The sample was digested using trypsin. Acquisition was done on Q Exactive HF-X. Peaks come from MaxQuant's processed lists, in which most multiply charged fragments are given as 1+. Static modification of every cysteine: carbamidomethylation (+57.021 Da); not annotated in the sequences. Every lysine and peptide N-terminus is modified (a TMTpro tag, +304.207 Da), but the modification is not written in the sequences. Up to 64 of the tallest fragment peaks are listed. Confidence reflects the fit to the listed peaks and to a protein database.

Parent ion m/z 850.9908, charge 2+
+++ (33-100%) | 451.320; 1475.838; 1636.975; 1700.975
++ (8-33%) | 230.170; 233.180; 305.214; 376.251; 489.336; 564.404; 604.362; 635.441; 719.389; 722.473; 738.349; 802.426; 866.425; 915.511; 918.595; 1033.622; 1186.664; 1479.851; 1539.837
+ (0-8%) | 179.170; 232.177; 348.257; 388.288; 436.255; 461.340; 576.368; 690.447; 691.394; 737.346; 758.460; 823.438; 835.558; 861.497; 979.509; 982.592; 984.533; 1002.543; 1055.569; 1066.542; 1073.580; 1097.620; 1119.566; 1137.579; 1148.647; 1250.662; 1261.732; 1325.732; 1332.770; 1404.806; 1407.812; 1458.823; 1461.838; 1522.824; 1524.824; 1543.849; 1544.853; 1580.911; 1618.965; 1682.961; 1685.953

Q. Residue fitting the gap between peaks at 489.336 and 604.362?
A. Taking the difference yields 115.026, in agreement with aspartate (D), residue mass 115.027.

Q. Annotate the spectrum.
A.
1700.975 parent
451.320 y1
719.389 b4
722.473 y4
376.251 b1
604.362 b3
564.404 y2
635.441 y3
918.595 y6-CH4SO
489.336 b2
802.426 b5-CH4SO
915.511 b6-CH4SO
1186.664 b9-CH4SO
305.214 intact tag
1033.622 y7-CH4SO
866.425 b5
1073.580 b8-CH4SO
1002.543 b7-CH4SO
348.257 a1
835.558 y5
1261.732 y9-CH4SO
1148.647 y8-CH4SO
979.509 b6
1137.579 b8
691.394 a4
1250.662 b9
1066.542 b7
982.592 y6
1119.566 b8-H2O
1097.620 y7
461.340 a2
1325.732 y9
576.368 a3

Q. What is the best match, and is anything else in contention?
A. {"ALDDM[+15.9949]ISALK": "99%"}

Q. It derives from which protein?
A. T-complex protein 1 subunit gamma (CCT3, A0A9F2R7C2), residues 129 to 138.

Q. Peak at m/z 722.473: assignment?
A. Peak at m/z 722.473, assigned y4: the last 4 residues (SALK), charge 1+.

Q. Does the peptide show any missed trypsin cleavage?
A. Zero missed sites.

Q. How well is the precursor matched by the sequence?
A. m/z (calc) = 850.9911; error = -0.3 ppm.